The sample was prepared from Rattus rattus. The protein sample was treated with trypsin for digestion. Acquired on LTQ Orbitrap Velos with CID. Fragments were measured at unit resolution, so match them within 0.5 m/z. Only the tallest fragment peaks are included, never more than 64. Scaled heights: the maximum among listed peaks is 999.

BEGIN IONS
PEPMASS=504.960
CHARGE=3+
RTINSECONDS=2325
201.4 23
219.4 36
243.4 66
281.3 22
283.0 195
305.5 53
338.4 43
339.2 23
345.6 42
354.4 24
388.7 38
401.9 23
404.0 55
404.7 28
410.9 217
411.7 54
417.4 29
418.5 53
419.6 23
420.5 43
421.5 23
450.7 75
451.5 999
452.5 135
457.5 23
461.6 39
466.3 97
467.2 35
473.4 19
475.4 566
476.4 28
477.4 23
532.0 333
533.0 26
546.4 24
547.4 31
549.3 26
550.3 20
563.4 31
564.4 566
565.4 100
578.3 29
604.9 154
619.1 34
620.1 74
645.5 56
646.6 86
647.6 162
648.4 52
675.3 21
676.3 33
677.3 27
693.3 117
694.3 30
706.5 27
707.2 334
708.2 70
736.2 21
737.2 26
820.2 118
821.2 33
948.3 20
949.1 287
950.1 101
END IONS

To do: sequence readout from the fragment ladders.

Converting the precursor at m/z 504.960 (3+) to neutral mass gives 1511.858 Da.

y series, read from the C-terminus, beginning at water plus a proton (19.018):
y1 451.5: +432.5 = K(+304.21)
y2 564.4: +112.9 = L/I
y3 693.3: +128.9 = E
Last y ion to MH+: 819.6 = an unresolved gap

b ions: N-terminus first, starting mass one proton (1.007):
b? 578.3: +577.3 = possibly C(+57.02) + L/I, or S + W, after taking off the terminal +304.21 (order not shown)
b? 707.2: +128.9 = E
b? 820.2: +113.0 = L/I
b? 949.1: +128.9 = E
Step from the final b ion to the whole peptide (MH+ - H2O): 545.8 = possibly K(+304.21) + L/I (order not shown)

The steps fix [577.3]ELELK[iTRAQ8plex], where a mass stands for residues that they leave open. L = Leu or Ile.

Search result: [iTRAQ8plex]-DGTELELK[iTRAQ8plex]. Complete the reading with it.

[iTRAQ8plex]-DGT accounts for the 577.3 gap (calc. 577.301).
Calculated mass 1511.866 Da; observed 1511.858 Da.

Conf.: 99%
Fragment assignments:
y2++ 283.0
b5++ 410.9
y1 451.5
y1 13C 452.5
b6-H2O++ 466.3
b6++ 475.4
b7++ 532.0
y2 564.4
y2 13C 565.4
b3 578.3
y3-H2O 675.3
y3 693.3
y3 13C 694.3
b4 707.2
b4 13C 708.2
b5 820.2
b5 13C 821.2
b6 949.1
b6 13C 950.1